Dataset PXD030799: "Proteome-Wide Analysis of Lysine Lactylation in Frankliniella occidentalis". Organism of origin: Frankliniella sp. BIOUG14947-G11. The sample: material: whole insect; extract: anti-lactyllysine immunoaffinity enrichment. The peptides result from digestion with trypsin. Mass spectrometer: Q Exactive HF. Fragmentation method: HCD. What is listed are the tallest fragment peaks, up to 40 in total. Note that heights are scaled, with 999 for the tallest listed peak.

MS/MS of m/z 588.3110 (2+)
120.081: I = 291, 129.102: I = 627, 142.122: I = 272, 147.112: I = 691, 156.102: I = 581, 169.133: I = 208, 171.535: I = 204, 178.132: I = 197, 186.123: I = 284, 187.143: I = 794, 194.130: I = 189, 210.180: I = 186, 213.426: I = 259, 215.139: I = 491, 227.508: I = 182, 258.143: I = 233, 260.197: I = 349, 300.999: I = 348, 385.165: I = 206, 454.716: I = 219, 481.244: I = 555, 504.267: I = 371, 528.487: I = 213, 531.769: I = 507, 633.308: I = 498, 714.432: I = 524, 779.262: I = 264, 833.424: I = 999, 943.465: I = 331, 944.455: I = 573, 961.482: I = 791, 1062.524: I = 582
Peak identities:
147.112,y1
260.197,y2
504.267,y4
633.308,y5
833.424,y6
961.482,y7
481.244,y7(2+)
1062.524,y8
531.769,y8(2+)
215.139,b2
129.102,y1-H2O
943.465,y7-H2O
944.455,y7-NH3
187.143,a2
Sequence: LTQK[+72.0211]EDELK
ID confidence: 90%
PTMs: lactylation on K4
Elemental formula: C50H86N12O20
Calculated monoisotopic mass: 1174.6081 Da
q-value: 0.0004
Stretches of unproven order: D6-E7